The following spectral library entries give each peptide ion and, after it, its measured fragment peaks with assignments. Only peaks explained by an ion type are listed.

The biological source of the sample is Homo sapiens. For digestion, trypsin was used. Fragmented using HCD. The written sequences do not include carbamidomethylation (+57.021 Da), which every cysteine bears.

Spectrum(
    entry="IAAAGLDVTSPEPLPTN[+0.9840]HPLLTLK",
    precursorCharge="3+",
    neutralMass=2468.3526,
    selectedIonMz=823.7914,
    mass=[147.113, 157.133, 173.129, 183.149, 185.128, 201.123, 211.144, 227.102, 242.150, 256.166, 271.139, 324.229, 384.224, 567.828, 612.338, 672.898, 684.463, 785.946, 829.470, 879.979, 880.487, 987.033, 987.527, 1134.657, 1344.796],
    height=[2571, 3535, 3037, 5708, 10000, 3391, 8789, 2898, 3062, 7031, 2954, 5190, 3091, 7300, 3047, 5264, 2900, 6245, 4666, 3276, 4937, 2998, 4653, 7808, 3948],
    ion=["y1", "a2", "int VT-CO", "int PL-CO", "b2", "int VT", "int PL", "int PE", "int AGL", "b3", "int AAAG", "int PLL", "b5", "y10++", "b7", "y12++", "y6", "y14++", "y15++", "y16++", "y16++ isotope", "y18++", "y18++ isotope", "y10", "y12"]
)
Estimated confidence: 99%

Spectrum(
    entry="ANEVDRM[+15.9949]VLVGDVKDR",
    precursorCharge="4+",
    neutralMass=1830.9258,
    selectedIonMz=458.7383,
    mass=[158.092, 169.061, 175.119, 186.087, 216.098, 244.093, 259.158, 290.145, 345.182, 394.717, 418.240, 451.256, 473.585, 506.611, 517.308, 518.235, 632.330, 689.356, 709.876, 788.424, 901.501],
    height=[1079, 1816, 2916, 2768, 832, 819, 5582, 1652, 2838, 2865, 3216, 955, 1595, 1168, 2590, 1317, 1834, 10000, 826, 6659, 821],
    ion=["a2", "b2-NH3", "y1", "b2", "int NE-CO", "int NE", "y4++", "y2", "y6++", "y7++", "y3", "y8++", "y12+++", "y13+++", "y4", "int VDRM[+15.9949]", "y5", "y6", "y12++", "y7", "y8"]
)
Estimated confidence: 99%